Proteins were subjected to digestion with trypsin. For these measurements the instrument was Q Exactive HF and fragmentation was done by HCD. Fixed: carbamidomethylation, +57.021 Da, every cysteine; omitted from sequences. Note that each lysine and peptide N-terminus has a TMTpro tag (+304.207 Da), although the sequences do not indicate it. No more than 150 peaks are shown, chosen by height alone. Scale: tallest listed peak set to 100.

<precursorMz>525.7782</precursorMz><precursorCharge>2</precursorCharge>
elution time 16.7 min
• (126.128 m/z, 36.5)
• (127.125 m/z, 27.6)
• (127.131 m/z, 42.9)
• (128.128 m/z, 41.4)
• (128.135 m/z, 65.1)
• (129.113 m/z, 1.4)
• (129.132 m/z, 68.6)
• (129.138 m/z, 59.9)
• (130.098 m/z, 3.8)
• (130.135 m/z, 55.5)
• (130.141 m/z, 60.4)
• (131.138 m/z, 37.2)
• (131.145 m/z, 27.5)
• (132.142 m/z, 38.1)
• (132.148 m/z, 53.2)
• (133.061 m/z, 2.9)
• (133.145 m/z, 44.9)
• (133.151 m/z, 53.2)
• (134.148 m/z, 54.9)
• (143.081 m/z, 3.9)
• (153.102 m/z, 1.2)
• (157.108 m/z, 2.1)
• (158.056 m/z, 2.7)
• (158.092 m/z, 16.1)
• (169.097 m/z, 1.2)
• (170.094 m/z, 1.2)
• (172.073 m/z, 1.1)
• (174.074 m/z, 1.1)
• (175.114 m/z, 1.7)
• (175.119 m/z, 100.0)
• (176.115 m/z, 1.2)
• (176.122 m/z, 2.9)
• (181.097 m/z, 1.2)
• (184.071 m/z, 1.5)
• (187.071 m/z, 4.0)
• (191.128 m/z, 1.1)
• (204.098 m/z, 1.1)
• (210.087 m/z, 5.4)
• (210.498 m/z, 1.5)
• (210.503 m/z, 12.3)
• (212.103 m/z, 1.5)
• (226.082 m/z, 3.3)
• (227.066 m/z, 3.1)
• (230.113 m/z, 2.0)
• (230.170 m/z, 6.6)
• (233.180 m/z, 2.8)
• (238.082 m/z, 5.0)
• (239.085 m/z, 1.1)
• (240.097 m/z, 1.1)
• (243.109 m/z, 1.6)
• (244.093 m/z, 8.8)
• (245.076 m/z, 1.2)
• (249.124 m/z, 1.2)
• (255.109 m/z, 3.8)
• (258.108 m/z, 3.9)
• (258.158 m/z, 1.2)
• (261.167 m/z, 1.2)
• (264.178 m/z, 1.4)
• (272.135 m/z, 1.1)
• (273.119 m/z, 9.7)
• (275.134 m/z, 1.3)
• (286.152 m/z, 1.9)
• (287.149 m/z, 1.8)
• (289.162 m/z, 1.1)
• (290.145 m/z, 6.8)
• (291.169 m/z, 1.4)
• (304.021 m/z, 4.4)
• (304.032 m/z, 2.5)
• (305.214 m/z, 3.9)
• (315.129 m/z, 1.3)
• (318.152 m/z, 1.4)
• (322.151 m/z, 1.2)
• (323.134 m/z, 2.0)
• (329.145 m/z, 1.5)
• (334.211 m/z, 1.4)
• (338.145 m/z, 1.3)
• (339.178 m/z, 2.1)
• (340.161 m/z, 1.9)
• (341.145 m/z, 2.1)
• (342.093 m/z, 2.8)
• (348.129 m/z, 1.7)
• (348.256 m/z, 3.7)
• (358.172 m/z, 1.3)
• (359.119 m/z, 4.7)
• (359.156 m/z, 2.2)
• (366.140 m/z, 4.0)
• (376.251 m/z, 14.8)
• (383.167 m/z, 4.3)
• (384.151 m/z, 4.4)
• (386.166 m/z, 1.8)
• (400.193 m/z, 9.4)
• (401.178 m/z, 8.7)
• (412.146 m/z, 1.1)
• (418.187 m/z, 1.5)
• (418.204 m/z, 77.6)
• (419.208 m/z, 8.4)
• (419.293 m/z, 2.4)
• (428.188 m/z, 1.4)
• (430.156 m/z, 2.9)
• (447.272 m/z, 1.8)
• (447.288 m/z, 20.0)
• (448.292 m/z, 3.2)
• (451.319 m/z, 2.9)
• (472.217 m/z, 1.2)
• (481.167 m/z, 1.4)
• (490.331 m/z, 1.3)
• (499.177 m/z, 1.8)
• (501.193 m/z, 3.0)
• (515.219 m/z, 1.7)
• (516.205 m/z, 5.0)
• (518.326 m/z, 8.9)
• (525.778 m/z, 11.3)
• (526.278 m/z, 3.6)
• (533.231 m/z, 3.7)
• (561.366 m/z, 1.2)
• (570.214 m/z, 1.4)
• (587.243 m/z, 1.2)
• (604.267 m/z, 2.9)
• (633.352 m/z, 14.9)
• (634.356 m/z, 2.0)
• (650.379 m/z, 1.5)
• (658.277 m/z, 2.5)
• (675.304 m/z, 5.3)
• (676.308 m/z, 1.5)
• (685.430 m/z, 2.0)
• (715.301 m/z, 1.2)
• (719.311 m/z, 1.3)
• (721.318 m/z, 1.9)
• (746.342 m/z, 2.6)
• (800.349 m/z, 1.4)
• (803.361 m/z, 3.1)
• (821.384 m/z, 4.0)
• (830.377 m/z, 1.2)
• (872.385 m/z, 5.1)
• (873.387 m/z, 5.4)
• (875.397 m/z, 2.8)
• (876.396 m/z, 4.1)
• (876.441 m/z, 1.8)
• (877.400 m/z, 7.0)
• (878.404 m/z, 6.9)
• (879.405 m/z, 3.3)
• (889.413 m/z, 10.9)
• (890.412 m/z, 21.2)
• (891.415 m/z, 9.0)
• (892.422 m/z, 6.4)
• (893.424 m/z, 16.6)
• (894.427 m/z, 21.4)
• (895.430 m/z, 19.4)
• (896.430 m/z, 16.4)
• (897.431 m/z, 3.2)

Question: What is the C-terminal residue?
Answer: Arginine [R].

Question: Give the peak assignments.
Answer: [(175.119, "y(1) +R"), (290.145, "y(2) +D"), (418.204, "y(3) +Q"), (533.231, "y(4) +D"), (604.267, "y(5) +A"), (675.304, "y(6) +A"), (376.251, "b(1) +A"), (447.288, "b(2) +A"), (518.326, "b(3) +A"), (633.352, "b(4) +D"), (876.441, "b(6) +QD"), (157.108, "y(1)-H2O"), (158.092, "y(1)-NH3"), (272.135, "y(2)-H2O"), (273.119, "y(2)-NH3"), (400.193, "y(3)-H2O"), (401.178, "y(3)-NH3"), (515.219, "y(4)-H2O"), (516.205, "y(4)-NH3"), (587.243, "y(5)-NH3"), (658.277, "y(6)-NH3"), (348.256, "a(1)"), (419.293, "a(2)"), (490.331, "a(3)"), (525.778, "precursor^2"), (143.081, "internal AA"), (187.071, "internal AD"), (244.093, "internal DQ"), (258.108, "internal AAD"), (315.129, "internal ADQ"), (359.119, "internal DQD"), (386.166, "internal AADQ"), (430.156, "internal ADQD"), (129.113, "R immonium"), (305.214, "tag ion"), (126.128, "reporter"), (127.125, "reporter"), (127.131, "reporter"), (128.128, "reporter"), (128.135, "reporter"), (129.132, "reporter"), (129.138, "reporter"), (130.135, "reporter"), (130.141, "reporter"), (131.138, "reporter"), (131.145, "reporter"), (132.142, "reporter"), (132.148, "reporter"), (133.145, "reporter"), (133.151, "reporter"), (134.148, "reporter"), (176.122, "y(1) 13C"), (419.208, "y(3) 13C"), (448.292, "b(2) 13C"), (526.278, "precursor^2 13C"), (634.356, "b(4) 13C"), (676.308, "y(6) 13C")]

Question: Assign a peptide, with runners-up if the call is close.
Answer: AAADQDR [99%]

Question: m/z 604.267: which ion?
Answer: Peak m/z 604.267 -> y(5): the last 5 residues (ADQDR), charge 1+.

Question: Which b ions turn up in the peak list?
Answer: b1, b2, b3, b4 and b6.